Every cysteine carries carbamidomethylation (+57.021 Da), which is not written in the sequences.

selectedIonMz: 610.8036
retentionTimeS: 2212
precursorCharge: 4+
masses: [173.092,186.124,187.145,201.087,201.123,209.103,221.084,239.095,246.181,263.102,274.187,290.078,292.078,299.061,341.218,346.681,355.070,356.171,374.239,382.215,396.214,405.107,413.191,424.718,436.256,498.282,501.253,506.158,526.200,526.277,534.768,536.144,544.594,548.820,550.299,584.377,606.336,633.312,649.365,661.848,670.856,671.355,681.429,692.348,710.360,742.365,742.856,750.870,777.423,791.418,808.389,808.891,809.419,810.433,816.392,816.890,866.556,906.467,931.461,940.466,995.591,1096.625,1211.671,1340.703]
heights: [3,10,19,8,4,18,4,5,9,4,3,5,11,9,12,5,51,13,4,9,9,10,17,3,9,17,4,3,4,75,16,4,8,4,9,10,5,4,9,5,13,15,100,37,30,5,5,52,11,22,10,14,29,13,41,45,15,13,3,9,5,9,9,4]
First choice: AHFGLPSVMCEDTEGKPPIQVK
How sure: 0.99
Alternatives: n/a
Precursor error: -3.0 ppm
Explained intensity: 70%
Bonds covered: 15 of 21
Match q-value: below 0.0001
Protein match: MHD domain-containing protein (NEZAVI_LOCUS11327, A0A9P0HI96)
Stretches of unproven order: A1-H2, P6-S7, E14-K16, P18-I19, V21-K22
Explained peaks: y6 = 681.429 | b5 = 526.277 | y13 2+ = 750.870 | y14 2+ isotope = 816.890 | y14 2+ = 816.392 | b7-H2O = 692.348 | b7 = 710.360 | b8-H2O = 791.418 | b2 = 209.103 | b4 = 413.191 | a5 = 498.282 | y12 2+ isotope = 671.355 | y12 2+ = 670.856 | b3 = 356.171 | y6 2+ = 341.218 | int(MC) = 292.078 | y5 = 584.377 | int(GK) = 186.124 | int(CED) = 405.107 | b8-H2O 2+ = 396.214 | y11 = 1211.671 | int(PPIQ) = 436.256 | y10 = 1096.625 | b9 = 940.466 | y2 = 246.181 | y14 3+ = 544.594 | y11 2+ = 606.336 | y9 = 995.591 | int(CE) = 290.078 | b7-H2O 2+ = 346.681 | y12-H2O 2+ = 661.848 | y13-NH3 2+ = 742.365 | y3 = 374.239 | y10 2+ = 548.820 | y12 = 1340.703 | int(MCED) = 536.144 | int(CEDT) = 506.158

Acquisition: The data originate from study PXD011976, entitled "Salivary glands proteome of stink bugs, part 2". Organism of origin: Nezara viridula. Salivary glands from four mature females dissected, crushed and sonicated in extraction buffer; reduced, alkylated, cleaned up with a 2D Clean-Up Kit, digested in solution with trypsin; LC-MS/MS on Q Exactive Plus, positive ion mode. Experimental condition: material: salivary glands; sex and stage: mature female; extract: soluble protein extract, trypsin digest. The peptides result from digestion with trypsin. Run on Q Exactive Plus.